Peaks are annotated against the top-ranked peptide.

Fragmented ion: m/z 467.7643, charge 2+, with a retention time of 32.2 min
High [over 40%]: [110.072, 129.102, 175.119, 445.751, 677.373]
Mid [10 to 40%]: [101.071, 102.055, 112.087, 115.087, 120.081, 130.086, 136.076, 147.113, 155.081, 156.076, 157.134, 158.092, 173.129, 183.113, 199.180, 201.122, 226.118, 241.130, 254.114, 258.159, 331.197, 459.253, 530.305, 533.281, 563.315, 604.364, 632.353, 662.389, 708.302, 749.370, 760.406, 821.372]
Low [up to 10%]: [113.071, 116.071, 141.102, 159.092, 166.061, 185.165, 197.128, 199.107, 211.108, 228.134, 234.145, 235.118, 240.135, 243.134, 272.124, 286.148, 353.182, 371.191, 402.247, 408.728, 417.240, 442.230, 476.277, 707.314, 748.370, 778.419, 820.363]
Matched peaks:
imm Q	101.071
imm R-NH3	112.087
imm F	120.081
y1-NH3	158.092
y1	175.119
b2-NH3	241.130
b2	258.159
y2-NH3	286.148
y3	402.247
y6-NH3(2+)	408.728
y6(2+)	417.240
precursor-NH3(2+)	459.253
y4	530.305
b4	533.281
b5	632.353
y5	677.373
b6	760.406
Peptide matches:
  TRFQVQR, 0.99
Elemental formula: C40H67N15O11
Precursor error: -0.4 ppm
Intensity explained: 30%
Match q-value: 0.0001
Protein match: Mitochondrial 2-oxodicarboxylate carrier (Slc25a21, Q8BZ09)
Residues: 38-44
Taxon: Mus musculus

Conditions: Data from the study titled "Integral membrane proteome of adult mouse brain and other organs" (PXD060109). The sample was obtained from Mus musculus. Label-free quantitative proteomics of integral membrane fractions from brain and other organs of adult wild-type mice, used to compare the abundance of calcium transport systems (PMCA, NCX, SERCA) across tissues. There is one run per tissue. Experimental condition: genotype: wild type; material: kidney; extract: integral membrane fraction (carbonate-extracted); time: adult. The proteins were cleaved with trypsin.